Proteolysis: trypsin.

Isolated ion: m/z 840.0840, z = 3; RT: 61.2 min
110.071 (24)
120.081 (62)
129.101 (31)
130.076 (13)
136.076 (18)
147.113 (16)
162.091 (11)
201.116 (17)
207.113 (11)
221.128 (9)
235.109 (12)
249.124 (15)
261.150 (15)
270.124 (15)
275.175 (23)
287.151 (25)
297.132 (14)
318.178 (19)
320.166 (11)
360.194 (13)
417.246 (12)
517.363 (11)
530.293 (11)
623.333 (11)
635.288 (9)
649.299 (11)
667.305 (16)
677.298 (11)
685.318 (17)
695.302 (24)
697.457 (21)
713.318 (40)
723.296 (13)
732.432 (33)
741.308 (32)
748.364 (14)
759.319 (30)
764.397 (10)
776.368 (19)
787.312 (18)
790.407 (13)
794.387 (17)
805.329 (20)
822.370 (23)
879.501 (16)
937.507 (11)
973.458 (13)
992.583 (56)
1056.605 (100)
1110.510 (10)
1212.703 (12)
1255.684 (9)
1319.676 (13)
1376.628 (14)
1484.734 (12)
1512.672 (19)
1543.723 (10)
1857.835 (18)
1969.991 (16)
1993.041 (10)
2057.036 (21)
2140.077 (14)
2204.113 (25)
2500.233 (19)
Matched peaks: 147.113 (y1); 318.178 (y3); 417.246 (y4); 764.397 (y14++); 1969.991 (y18); 2057.036 (y19); 2204.113 (y20); 129.101 (y1-H2O); 1255.684 (y12-CH4SO); 1993.041 (y19-CH4SO); 297.132 (b2-H2O); 973.458 (b8-H2O); 1110.510 (b9-H2O); 635.288 (b11-NH3++); 1857.835 (b16-H2O); 287.151 (a2); 360.194 (VM[+15.9949]L internal); 110.071 (immonium H); 120.081 (immonium F)
Candidates, best first:
1. QWFSTVNQHASEDVVM[+15.9949]LLVGNK	high, 90%
Explained intensity: 29% | Bond coverage: 7 of 21 | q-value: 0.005 | Precursor neutral mass: 2517.230 Da | Order not fixed by the main ion series: Q1-W2, T5-Q8, H9-L18, G20-N21